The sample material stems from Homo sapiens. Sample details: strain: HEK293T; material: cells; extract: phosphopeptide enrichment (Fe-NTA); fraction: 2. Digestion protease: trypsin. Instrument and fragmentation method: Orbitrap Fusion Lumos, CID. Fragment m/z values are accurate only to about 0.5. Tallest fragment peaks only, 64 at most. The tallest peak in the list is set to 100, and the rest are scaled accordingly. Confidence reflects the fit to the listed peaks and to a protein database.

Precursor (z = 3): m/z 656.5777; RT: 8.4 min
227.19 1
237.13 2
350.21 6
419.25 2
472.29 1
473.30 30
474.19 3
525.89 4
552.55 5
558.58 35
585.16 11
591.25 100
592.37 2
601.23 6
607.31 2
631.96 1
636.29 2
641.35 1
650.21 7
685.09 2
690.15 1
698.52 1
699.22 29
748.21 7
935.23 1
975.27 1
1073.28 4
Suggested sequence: (tmt)-AQS(ph)GS(ph)DS(ph)S(ph)PEPK(tmt) (prob. 75%) or something else (prob. 25%)
Measured neutral mass: 1966.711 Da
Peaks accounted for:
237.13 y2^2+
350.21 y4^2+
419.25 b6-H3PO4^2+
473.30 y2
474.19 y2 isotope
525.89 y7-H3PO4^2+
585.16 y3-NH3
699.22 y4 or b10-H3PO4^2+